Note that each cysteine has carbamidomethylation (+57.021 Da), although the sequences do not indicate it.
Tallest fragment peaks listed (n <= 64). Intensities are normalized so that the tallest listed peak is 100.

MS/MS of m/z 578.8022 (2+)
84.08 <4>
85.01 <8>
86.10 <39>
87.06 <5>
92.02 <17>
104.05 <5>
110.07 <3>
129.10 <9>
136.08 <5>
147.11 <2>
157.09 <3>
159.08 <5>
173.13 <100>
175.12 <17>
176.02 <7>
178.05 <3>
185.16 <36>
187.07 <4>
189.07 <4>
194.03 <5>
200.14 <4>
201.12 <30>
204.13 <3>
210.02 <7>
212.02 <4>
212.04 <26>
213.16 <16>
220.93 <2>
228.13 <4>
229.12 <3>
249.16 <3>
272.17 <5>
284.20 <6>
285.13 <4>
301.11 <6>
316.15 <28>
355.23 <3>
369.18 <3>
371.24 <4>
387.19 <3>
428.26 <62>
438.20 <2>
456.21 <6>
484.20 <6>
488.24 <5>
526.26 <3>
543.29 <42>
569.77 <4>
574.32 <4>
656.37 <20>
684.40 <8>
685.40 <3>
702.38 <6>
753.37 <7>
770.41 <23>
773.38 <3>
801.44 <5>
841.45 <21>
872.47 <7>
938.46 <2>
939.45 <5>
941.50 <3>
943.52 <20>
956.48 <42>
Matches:
1. SLDANLN[Deamidated]GPVR, probability 0.99
Theoretical neutral mass: 1155.5884 Da; Precursor mass error: +1.2 ppm; Bond coverage: 8 of 10; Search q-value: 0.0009; Species: Pseudomonas aeruginosa; Residues the ladder does not order: S1-L2, P9-V10
Peaks accounted for:
84.08 <4> unknown
85.01 <8> unknown
86.10 <39> immonium L/I
87.06 <5> immonium N
92.02 <17> unknown
104.05 <5> unknown
110.07 <3> unknown
129.10 <9> unknown
136.08 <5> unknown
147.11 <2> unknown
157.09 <3> unknown
159.08 <5> DA-28 internal
173.13 <100> a2
175.12 <17> y1
176.02 <7> unknown
178.05 <3> unknown
185.16 <36> unknown
187.07 <4> DA internal
189.07 <4> unknown
194.03 <5> unknown
200.14 <4> NL-28 internal
201.12 <30> b2
204.13 <3> unknown
210.02 <7> unknown
212.02 <4> unknown
212.04 <26> unknown
213.16 <16> unknown
220.93 <2> unknown
228.13 <4> NL internal
229.12 <3> LD internal
249.16 <3> unknown
272.17 <5> unknown
284.20 <6> unknown
285.13 <4> unknown
301.11 <6> DAN internal
316.15 <28> b3
355.23 <3> unknown
369.18 <3> b4-18
371.24 <4> y3
387.19 <3> b4
428.26 <62> y4
438.20 <2> unknown
456.21 <6> unknown
484.20 <6> b5-17
488.24 <5> unknown
526.26 <3> y5-17
543.29 <42> y5
569.77 <4> unknown
574.32 <4> unknown
656.37 <20> y6
684.40 <8> unknown
685.40 <3> unknown
702.38 <6> unknown
753.37 <7> unknown
770.41 <23> y7
773.38 <3> unknown
801.44 <5> unknown
841.45 <21> y8
872.47 <7> unknown
938.46 <2> y9-18
939.45 <5> y9-17
941.50 <3> unknown
943.52 <20> unknown
956.48 <42> y9

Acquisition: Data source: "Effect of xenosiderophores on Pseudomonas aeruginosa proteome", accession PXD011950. organism=Pseudomonas aeruginosa PAO1. Recorded for this sample: strain: PAO1; material: cell lysate; medium: iron-starvation medium. The peptides come from proteins digested with trypsin. MS instrument: Q Exactive.